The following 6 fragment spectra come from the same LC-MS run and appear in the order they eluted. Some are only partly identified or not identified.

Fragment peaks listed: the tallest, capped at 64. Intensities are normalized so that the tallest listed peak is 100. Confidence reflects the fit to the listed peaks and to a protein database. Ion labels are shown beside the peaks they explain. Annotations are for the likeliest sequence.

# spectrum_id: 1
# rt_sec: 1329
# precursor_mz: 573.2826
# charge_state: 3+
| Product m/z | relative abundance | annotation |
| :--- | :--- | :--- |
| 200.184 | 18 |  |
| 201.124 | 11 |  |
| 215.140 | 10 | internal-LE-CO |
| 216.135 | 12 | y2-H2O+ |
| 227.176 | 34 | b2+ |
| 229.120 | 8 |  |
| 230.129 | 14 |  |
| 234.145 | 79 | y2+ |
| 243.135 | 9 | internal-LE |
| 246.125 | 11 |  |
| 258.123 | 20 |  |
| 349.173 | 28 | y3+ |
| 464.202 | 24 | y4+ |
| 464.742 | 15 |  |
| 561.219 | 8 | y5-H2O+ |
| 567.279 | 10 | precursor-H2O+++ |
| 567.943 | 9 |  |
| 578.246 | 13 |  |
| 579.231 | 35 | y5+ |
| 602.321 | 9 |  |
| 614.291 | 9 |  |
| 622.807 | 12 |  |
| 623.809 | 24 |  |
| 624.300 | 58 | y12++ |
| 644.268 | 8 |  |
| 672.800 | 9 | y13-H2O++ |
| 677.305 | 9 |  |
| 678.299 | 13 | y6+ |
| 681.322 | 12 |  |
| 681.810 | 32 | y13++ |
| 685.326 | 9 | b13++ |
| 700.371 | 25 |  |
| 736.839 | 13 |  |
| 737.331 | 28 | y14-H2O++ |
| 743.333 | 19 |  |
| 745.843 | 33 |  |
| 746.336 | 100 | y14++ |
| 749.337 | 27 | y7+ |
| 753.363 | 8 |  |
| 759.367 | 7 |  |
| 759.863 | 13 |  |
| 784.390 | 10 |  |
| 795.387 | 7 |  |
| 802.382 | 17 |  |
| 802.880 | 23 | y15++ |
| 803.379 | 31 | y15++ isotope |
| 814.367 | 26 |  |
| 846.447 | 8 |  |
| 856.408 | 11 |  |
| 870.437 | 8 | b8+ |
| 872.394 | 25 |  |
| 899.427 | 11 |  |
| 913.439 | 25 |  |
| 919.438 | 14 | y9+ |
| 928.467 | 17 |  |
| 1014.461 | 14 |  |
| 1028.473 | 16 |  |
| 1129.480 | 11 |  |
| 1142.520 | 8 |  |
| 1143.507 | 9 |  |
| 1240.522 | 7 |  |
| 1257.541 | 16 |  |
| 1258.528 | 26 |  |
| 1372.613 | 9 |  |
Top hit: LLEN[Deamidated]GRDAVAVN[Deamidated]DDSK
How sure: firm, 98%
Molecular formula: C70H116N20O30; Error: +5.4 ppm

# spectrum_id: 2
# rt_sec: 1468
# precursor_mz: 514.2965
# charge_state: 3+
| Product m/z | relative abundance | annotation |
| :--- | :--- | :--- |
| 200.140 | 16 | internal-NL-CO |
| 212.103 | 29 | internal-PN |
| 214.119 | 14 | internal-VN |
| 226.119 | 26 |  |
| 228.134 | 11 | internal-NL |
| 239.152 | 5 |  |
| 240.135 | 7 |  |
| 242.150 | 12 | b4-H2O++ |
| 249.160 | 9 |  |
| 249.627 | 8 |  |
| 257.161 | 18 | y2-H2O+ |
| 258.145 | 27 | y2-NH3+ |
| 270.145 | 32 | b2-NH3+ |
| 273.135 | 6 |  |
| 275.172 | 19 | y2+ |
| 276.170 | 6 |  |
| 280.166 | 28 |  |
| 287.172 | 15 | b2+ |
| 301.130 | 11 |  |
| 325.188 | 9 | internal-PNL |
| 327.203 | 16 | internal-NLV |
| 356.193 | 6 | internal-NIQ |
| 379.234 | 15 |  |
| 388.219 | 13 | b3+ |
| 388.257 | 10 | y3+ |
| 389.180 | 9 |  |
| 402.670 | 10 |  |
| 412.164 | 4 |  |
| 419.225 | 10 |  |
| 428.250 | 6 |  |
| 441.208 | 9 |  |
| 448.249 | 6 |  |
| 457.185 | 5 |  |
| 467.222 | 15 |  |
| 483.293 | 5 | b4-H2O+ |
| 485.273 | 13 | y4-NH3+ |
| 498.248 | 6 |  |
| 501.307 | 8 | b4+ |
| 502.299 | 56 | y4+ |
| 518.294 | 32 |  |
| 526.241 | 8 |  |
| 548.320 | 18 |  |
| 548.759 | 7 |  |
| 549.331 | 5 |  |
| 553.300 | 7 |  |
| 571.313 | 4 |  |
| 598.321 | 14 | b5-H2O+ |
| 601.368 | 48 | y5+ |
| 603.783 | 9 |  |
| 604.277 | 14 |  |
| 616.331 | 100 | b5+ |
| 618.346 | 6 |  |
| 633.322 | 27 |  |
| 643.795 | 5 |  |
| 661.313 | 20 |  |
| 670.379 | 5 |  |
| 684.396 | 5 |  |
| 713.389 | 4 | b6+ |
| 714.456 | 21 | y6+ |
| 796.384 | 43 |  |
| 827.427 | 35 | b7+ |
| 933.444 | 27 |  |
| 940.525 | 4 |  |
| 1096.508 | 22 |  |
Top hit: TK[Carbamidomethyl]TLDPNLVNIQK
How sure: tentative, 60%
Not ruled out: [Carbamidomethyl]-TKTLDPNLVNIQK [speculative, 15%]
Positional isomers that this scan does not fully resolve.

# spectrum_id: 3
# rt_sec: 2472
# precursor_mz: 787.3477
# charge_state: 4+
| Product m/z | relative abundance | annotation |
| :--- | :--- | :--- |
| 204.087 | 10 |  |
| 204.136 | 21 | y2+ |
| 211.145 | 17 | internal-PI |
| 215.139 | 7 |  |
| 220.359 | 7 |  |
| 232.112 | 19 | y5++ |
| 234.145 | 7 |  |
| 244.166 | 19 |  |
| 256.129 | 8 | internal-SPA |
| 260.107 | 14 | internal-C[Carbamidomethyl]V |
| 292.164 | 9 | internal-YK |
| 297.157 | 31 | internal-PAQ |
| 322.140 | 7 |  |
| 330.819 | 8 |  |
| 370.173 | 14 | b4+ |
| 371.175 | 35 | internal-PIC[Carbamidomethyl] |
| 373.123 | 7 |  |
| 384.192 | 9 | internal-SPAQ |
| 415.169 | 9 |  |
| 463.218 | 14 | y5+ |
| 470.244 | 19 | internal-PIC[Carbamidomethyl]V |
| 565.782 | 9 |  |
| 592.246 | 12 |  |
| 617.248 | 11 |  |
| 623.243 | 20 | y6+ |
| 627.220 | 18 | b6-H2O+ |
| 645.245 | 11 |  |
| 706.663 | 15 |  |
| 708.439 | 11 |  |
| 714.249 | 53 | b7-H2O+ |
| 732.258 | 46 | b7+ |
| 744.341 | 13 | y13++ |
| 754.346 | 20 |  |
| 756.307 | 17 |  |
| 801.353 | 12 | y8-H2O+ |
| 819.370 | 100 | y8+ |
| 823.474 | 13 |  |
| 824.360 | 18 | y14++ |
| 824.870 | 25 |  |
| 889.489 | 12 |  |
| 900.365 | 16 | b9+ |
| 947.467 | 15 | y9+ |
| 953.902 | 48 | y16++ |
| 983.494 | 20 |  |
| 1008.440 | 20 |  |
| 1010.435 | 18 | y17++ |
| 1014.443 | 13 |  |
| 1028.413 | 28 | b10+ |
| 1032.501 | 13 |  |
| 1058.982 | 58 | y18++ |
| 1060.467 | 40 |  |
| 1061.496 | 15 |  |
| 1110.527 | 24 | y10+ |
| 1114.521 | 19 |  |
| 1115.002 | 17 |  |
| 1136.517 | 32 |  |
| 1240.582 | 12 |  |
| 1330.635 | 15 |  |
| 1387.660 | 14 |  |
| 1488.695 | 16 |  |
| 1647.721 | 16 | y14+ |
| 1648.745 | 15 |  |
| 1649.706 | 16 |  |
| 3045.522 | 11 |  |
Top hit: QSGPC[Carbamidomethyl]DSPAQPIC[Carbamidomethyl]VC[Carbamidomethyl]TFEYKPVC[Carbamidomethyl]GSDGK selected as M+2
How sure: firm, 99%
Molecular formula: C131H202N36O46S4; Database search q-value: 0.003; Organism: Galleria mellonella

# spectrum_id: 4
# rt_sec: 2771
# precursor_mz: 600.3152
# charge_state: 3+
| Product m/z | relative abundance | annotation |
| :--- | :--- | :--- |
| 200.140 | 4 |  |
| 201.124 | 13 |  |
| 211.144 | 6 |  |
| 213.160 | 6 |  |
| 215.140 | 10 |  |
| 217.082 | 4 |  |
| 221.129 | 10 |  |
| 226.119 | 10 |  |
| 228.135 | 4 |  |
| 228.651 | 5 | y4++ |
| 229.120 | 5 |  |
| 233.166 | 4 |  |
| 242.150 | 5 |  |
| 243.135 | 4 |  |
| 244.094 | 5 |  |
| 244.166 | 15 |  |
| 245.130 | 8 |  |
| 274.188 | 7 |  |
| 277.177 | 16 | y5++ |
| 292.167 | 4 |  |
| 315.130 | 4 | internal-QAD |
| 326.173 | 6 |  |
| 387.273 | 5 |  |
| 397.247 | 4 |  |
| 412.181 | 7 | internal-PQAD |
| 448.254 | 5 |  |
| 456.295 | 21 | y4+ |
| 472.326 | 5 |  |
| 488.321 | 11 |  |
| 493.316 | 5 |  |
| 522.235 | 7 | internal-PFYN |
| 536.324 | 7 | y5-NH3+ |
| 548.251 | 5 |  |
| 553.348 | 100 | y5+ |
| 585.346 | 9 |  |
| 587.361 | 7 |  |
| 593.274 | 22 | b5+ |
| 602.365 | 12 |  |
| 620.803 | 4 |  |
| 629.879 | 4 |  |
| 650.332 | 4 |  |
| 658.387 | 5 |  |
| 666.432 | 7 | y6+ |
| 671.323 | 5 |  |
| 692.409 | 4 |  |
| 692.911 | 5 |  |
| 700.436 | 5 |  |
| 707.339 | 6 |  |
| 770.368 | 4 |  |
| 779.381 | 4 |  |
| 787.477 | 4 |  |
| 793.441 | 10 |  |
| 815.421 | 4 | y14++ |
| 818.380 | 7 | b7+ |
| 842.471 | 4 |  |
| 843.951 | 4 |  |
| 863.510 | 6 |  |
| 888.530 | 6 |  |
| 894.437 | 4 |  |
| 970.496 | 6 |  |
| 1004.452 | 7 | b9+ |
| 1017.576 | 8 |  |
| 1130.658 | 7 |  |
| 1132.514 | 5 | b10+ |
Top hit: APFYNPQADQIPPLAR selected as M+1
How sure: good, 90%
Molecular formula: C83H124N22O23; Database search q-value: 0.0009; Organism: Galleria mellonella

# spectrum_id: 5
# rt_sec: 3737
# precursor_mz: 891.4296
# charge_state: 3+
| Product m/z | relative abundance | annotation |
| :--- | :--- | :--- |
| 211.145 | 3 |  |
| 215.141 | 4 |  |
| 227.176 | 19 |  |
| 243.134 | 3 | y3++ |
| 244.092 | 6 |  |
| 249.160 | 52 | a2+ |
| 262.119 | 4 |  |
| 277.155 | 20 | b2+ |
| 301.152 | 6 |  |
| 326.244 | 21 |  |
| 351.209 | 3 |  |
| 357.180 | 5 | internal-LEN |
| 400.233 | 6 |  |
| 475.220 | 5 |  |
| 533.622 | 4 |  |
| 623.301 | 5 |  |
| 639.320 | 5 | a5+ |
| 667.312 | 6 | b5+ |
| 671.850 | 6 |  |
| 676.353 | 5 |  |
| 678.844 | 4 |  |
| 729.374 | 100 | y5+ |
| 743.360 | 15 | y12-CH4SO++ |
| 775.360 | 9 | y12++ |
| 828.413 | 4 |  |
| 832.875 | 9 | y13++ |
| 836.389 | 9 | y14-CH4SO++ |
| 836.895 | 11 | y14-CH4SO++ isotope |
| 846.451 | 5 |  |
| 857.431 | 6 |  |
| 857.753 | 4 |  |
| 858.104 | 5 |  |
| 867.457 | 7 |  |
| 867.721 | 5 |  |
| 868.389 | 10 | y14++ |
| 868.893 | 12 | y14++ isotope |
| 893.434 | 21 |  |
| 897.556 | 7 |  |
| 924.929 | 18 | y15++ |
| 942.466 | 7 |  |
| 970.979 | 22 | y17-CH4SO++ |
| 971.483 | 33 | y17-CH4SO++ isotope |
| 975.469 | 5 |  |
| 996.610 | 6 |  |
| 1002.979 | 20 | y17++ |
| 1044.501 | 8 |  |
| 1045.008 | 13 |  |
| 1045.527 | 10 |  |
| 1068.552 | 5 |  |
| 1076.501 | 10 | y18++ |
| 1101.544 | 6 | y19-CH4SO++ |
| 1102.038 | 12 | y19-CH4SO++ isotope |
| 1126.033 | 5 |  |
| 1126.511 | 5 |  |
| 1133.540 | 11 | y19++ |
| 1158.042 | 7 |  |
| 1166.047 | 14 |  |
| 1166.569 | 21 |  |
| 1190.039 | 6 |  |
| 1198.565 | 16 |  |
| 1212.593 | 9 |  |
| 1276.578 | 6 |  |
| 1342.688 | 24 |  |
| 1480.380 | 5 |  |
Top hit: YLENFGVIADEATTM[Oxidation]RDPFFYR selected as M+1
How sure: good, 90%
Molecular formula: C122H175N29O37S; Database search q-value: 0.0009

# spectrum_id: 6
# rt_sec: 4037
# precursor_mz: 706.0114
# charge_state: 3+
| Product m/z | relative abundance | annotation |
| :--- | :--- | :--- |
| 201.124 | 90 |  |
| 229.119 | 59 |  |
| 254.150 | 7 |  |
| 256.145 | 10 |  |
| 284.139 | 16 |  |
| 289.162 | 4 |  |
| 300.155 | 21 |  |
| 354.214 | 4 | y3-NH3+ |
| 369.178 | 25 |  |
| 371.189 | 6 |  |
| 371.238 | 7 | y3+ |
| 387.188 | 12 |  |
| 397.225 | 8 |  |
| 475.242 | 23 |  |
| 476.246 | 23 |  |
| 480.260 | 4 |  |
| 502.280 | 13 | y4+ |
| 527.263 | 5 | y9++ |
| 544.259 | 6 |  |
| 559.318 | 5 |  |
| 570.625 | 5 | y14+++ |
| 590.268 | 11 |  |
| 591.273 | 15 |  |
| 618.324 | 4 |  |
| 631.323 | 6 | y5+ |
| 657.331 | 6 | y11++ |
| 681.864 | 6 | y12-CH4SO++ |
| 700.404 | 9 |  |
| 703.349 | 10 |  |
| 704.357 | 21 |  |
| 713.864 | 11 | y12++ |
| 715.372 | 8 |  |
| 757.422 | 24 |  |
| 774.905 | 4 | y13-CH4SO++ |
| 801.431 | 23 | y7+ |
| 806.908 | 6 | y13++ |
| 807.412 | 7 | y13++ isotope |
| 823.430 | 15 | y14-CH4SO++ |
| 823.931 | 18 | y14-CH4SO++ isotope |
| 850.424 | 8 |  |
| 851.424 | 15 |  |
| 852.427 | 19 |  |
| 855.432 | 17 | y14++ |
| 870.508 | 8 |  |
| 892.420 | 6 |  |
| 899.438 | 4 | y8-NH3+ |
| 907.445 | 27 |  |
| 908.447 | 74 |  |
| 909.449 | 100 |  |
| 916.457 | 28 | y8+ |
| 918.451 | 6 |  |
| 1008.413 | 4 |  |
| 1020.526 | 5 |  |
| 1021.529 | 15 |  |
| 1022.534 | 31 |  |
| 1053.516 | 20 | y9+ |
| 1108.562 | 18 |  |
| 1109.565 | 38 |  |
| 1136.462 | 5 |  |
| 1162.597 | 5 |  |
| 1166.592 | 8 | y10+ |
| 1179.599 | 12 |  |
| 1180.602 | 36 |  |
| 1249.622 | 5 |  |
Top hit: GYWPWLM[Oxidation]LHN[Deamidated]GIEMPVR
How sure: good, 90%
Molecular formula: C99H142N24O24S2; Error: +2.5 ppm; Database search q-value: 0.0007; Organism: Galleria mellonella

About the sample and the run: Origin (species): Galleria mellonella. Sample conditions: material: saliva; time: larva; medium: beeswax. Peptides were produced with trypsin as the protease. The peptides were measured on Q Exactive HF.